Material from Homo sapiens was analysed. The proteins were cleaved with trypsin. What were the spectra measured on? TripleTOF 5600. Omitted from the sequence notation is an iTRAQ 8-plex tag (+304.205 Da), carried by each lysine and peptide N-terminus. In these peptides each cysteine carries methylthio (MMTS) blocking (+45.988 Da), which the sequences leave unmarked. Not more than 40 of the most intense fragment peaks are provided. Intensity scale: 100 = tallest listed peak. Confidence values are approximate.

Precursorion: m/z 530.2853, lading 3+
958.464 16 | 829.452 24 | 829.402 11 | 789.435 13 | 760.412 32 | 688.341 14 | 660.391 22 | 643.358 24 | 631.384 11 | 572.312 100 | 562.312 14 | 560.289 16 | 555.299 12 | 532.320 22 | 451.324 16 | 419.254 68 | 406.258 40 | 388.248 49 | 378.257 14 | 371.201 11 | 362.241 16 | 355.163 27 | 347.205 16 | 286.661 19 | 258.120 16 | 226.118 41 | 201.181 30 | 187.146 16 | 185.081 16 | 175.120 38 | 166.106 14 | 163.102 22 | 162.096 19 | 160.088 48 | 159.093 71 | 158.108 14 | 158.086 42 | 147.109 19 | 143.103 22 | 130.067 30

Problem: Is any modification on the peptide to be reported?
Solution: No.

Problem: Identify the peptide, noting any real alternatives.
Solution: TPQEWAPQTAR
Assignment confidence: confident, 99%

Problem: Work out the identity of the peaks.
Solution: 175.120 -> y1, 347.205 -> y3, 572.312 -> y5, 286.661 -> y5^2+, 643.358 -> y6, 958.464 -> y8, 406.258 -> b1, 631.384 -> b3, 760.412 -> b4, 555.299 -> y5-NH3, 355.163 -> int(PQE), 159.093 -> W immonium

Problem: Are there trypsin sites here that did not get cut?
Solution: Count: 0.

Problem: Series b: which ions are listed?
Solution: b1, b3 and b4.